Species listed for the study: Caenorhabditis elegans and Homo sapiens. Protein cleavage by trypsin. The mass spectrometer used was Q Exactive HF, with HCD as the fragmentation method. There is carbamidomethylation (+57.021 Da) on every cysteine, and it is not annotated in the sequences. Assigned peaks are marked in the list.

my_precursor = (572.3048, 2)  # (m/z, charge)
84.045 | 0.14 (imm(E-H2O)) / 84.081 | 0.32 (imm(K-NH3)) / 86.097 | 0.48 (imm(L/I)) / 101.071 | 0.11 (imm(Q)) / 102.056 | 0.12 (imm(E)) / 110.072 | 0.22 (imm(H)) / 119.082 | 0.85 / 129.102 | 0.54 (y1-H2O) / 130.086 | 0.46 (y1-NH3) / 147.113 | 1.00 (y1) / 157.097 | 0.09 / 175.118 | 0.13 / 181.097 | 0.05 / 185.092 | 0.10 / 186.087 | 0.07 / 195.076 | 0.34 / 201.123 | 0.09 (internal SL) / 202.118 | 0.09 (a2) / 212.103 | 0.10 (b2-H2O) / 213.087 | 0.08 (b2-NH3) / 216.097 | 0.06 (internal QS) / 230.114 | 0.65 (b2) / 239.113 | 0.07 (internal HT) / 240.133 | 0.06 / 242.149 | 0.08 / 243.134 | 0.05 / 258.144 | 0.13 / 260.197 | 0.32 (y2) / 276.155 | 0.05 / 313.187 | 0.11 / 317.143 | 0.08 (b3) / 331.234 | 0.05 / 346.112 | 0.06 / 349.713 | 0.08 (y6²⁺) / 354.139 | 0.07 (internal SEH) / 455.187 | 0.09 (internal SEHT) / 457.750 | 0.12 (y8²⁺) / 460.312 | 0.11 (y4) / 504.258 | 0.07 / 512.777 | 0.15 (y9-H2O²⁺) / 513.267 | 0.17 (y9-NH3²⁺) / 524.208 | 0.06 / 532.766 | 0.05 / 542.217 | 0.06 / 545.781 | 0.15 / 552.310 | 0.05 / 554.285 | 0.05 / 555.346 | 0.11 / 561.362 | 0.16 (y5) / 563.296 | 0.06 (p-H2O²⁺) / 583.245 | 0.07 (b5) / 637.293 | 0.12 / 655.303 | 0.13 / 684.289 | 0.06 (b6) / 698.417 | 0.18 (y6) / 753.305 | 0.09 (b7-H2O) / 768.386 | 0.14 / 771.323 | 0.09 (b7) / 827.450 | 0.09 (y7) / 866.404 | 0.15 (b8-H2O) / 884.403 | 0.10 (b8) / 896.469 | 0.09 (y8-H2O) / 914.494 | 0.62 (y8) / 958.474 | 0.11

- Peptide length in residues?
  Residue count: 10.

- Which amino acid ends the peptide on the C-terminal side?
  Lysine (K)

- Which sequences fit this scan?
  TQSEHTSLLK, 99%

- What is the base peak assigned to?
  The ion y1 gives the peak at m/z 147.113; it corresponds to the last residue (K), charge 1+.

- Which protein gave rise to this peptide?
  Large ribosomal subunit protein eL33 (rpl-35A, P49180, Caenorhabditis elegans), residues 33 to 42.